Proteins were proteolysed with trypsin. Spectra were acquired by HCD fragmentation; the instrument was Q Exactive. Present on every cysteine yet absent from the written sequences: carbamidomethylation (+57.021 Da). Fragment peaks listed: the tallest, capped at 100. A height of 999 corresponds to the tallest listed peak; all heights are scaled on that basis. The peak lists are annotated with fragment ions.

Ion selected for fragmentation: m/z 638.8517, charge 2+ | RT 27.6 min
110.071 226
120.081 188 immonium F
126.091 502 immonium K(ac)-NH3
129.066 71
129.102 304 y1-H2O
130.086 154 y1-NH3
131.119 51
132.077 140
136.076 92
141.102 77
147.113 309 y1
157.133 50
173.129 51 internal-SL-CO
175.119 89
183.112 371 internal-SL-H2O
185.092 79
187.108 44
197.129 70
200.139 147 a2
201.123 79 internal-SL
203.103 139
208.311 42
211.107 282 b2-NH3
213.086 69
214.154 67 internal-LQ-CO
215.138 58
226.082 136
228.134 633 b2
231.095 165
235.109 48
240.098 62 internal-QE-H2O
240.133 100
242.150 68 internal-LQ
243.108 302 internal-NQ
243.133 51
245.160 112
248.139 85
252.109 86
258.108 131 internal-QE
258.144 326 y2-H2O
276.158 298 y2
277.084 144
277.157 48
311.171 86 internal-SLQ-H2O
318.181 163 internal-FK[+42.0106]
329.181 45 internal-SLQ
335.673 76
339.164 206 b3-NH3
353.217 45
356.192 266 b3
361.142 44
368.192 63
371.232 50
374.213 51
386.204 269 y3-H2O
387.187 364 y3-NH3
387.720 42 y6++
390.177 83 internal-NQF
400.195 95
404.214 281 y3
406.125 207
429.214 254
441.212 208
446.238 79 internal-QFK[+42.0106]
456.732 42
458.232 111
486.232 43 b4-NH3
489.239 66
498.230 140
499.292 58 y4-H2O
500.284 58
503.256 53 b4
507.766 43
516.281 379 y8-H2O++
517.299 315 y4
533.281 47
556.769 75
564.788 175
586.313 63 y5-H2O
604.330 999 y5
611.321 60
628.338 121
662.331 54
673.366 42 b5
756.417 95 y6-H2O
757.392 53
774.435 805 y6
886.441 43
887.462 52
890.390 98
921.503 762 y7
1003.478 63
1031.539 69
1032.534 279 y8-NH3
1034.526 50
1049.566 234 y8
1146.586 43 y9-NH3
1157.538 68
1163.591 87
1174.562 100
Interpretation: LNQFK[+42.0106]SLQEK - very likely
Theoretical neutral mass: 1275.6823 Da
Precursor mass error: +5.1 ppm
Cleavages seen: 8 of 9
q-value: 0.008
Measured neutral mass: 1275.689 Da
Order not fixed by the main ion series: L1-N2